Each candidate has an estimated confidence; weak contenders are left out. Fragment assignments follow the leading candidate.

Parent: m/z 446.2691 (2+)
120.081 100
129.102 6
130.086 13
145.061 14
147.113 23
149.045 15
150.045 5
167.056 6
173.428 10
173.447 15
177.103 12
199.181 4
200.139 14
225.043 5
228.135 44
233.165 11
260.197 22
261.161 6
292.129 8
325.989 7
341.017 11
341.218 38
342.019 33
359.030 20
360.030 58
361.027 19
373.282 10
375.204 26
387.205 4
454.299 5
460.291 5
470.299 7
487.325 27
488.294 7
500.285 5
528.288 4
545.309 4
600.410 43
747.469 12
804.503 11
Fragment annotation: F immonium = 120.081 | y1-H2O = 129.102 | y1-NH3 = 130.086 | b2 = 145.061 | y1 = 147.113 | internal LN-CO = 200.139 | internal LN = 228.135 | internal FL-CO = 233.165 | y2 = 260.197 | internal FL = 261.161 | b3 = 292.129 | internal LNL = 341.218 | y3 = 373.282 | internal FLN = 375.204 | b4-H2O = 387.205 | y4-NH3 = 470.299 | y4 = 487.325 | y5 = 600.410 | y7 = 804.503
Rank 1: SGFLNLIK
Confidence: secure, 99%
PTMs: none
Monoisotopic mass: 890.5226 Da
Matched intensity: 62%
Bonds covered: 7 of 7
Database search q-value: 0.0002
Protein: F-actin-uncapping protein LRRC16A (Carmil1, Q6EDY6)
Location: 1070-1077
Residues whose order the peaks leave open: none

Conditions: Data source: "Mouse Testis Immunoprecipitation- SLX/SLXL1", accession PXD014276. This one is from Mus musculus. Immunoprecipitation of SLX/SLXL1 from mouse testis lysate followed by mass spectrometry. Testes from wild type, Slx knockout, Slxl1 knockout and double knockout males were compared to identify interacting proteins. Enzyme used for proteolysis: trypsin. These are HCD spectra.